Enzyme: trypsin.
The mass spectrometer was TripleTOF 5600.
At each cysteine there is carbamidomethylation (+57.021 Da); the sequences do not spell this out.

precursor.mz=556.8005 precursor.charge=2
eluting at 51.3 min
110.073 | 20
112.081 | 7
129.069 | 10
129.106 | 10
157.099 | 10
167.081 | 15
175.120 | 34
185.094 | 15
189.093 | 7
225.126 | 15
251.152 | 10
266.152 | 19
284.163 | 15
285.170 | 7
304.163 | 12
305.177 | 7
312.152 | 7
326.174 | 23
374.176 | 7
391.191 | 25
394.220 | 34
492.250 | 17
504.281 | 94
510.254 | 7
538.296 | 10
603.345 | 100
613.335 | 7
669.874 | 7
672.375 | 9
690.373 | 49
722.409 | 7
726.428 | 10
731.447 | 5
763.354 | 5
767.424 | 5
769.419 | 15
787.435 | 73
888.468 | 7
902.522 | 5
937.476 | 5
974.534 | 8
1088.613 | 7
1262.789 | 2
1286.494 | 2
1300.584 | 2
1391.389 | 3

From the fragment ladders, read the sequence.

Precursor m/z = 556.8005, charge = 2+, neutral mass = 1111.586 Da.

Series: y; read from: C-terminus; start: water plus a proton (19.018):
y1 175.120: +156.102 = R
y2 304.163: +129.043 = E
y3 391.191: +87.028 = S
y4 504.281: +113.090 = L/I
y5 603.345: +99.064 = V
y6 690.373: +87.028 = S
y7 787.435: +97.062 = P
y8 888.468: +101.033 = T
Subtracting the last y ion from MH+: 224.13 = a gap that this step does not resolve

b ions in order from the N-terminus, measured from a proton (1.007):
b? 225.126: +224.119 = a gap that this step does not resolve
b? 326.174: +101.048 = T
b? 510.254: +184.080 = tentatively P + S, order unknown
b? 722.409: +212.155 = tentatively L/I + V, order unknown
From: last b ion; to: whole peptide (MH+ - H2O); difference: 372.17 = perhaps W + W

From these steps alone: <224.119>TPSVLSER. L stands for leucine or isoleucine, which have the same mass.

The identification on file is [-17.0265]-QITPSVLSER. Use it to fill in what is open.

224.119 Da is [-17.0265]-QI, whose residues add up to 224.116.
The peptide's calculated mass is 1111.587 Da.

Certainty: 0.99
Annotated peaks: PS-CO internal at 157.10, PS-H2O internal at 167.08, y1 at 175.12, PS internal at 185.09, b2 at 225.13, PSV-H2O internal at 266.15, PSV internal at 284.16, y2 at 304.16, b3 at 326.17, y3 at 391.19, y7++ at 394.22, b5-H2O at 492.25, y4 at 504.28, b5 at 510.25, y5 at 603.35, y6-H2O at 672.38, y6 at 690.37, b7 at 722.41, y7-H2O at 769.42, y7 at 787.44, y8 at 888.47